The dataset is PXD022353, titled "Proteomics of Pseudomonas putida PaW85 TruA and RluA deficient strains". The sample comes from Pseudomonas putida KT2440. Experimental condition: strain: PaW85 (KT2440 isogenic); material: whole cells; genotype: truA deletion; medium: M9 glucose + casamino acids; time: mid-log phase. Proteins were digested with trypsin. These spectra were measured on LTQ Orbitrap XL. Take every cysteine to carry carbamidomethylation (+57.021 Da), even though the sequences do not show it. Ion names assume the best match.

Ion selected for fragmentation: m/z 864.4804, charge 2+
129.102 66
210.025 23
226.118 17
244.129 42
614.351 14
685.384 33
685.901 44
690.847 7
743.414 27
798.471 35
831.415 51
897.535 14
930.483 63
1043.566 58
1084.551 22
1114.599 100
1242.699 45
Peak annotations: y8 = 831.415, y9 = 930.483, y10 = 1043.566, y11 = 1114.599, y12 = 1242.699, y13++ = 685.901, y14++ = 743.414, b5 = 614.351, b6 = 685.384, b7 = 798.471, b8 = 897.535, y1-H2O = 129.102, int DK = 244.129
Best candidate: LEDKKAIVAEVNEAAK 0.90
Theoretical neutral mass: 1726.9465 Da; Intensity explained: 90%; Bond coverage: 7 of 15; Protein: Large ribosomal subunit protein uL10 (rplJ, Q88QP3); Location: 5-20; Measured neutral mass: 1726.946 Da